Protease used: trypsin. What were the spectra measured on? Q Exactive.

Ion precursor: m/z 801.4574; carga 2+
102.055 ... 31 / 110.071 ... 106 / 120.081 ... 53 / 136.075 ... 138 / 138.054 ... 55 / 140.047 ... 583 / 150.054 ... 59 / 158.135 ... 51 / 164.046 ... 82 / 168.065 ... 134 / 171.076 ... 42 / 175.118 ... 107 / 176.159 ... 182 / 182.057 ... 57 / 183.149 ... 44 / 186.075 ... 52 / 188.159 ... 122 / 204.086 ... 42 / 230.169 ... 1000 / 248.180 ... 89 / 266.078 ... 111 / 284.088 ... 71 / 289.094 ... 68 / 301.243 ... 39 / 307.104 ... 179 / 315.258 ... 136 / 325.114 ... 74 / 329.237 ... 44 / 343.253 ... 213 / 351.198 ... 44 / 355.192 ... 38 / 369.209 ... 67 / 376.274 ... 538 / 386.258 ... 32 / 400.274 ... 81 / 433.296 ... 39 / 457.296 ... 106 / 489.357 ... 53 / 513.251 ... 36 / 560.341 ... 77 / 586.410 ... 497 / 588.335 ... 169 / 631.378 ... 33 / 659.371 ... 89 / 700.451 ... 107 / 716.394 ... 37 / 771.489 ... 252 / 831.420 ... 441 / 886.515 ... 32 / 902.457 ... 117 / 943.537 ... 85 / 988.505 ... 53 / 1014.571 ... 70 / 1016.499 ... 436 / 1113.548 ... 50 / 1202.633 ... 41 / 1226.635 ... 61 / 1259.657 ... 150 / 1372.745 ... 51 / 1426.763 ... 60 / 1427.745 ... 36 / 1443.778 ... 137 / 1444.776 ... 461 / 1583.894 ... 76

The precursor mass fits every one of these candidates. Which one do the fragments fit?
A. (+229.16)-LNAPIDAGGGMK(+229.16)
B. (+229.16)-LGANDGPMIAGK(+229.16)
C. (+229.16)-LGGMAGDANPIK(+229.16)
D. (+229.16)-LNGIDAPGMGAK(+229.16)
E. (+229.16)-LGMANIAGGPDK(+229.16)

Best fit: C
b and y ions matched in the spectrum: 5 for A, 7 for B, 21 for C, 5 for D and 9 for E.

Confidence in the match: very strong
Annotated peaks:
230.169	whole tag
376.274	y1
586.410	y3
831.420	b7
1016.499	b9
771.489	y5
343.253	b1
588.335	b4
1259.657	y11
315.258	a1
902.457	b8
700.451	y4
457.296	b3
659.371	b5
943.537	y7
400.274	b2
560.341	a4
1014.571	y8
1226.635	b11
489.357	y2
988.505	a9
1113.548	b10
1202.633	y10
716.394	b6
631.378	a5
886.515	y6